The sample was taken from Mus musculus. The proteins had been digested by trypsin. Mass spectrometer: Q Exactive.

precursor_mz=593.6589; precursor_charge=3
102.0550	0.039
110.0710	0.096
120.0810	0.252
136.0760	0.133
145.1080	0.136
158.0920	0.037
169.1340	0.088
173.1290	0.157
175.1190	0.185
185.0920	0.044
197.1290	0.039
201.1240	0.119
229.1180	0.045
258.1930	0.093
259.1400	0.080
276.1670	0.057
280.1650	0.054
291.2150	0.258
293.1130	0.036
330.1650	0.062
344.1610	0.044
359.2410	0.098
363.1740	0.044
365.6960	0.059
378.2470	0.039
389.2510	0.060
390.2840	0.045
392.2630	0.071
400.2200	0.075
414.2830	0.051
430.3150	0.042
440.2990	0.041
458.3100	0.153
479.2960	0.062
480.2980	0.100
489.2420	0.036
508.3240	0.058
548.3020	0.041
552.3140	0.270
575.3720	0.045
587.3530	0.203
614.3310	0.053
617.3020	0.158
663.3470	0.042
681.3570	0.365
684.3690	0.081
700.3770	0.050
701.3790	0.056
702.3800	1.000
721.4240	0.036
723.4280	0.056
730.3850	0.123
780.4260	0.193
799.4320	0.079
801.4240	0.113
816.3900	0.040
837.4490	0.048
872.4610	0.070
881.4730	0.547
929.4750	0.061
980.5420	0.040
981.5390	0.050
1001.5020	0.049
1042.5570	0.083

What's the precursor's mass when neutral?
(m/z − 1.00728) × 3 = 1777.955 Da.

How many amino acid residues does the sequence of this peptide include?
The peptide has 14 residues.

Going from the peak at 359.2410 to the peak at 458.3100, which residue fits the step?
The step is 99.0690; valine (V) has residue mass 99.0684 and matches it.

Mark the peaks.
y1 +R at 175.1190, y2 +T at 276.1670, y3 +I at 389.2510, y4 +Y at 552.3140, y5 +E at 681.3570, y6 +V at 780.4260, y7 +T at 881.4730, y8 +V at 980.5420, b1 +(+144.10)-L at 258.1930, b2 +T at 359.2410, b3 +V at 458.3100, b4 +E at 587.3530, b5 +D at 702.3800, b6 +P at 799.4320, y1-NH3 at 158.0920, y2-NH3 at 259.1400, y5-H2O at 663.3470, b3-H2O at 440.2990, b5-H2O at 684.3690, b8-H2O at 981.5390, a3 at 430.3150, int. PV-CO at 169.1340, int. TV-CO at 173.1290, int. PV at 197.1290, int. TV at 201.1240, int. VE at 229.1180, int. EY at 293.1130, int. TVE at 330.1650, imm E at 102.0550, imm Y at 136.0760, tag ion at 145.1080

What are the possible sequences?
* (+144.10)-LTVEDPVTVEYITR (secure, 99%)

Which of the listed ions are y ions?
y1, y2, y3, y4, y5, y6, y7 and y8.

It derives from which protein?
Proteasome subunit alpha type-8 (Psma8, Q9CWH6), residues 98 to 111; it is shared, with other genes numbering 1.

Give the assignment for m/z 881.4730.
It is y7 at m/z 881.4730: the last 7 residues (TVEYITR), charge 1+.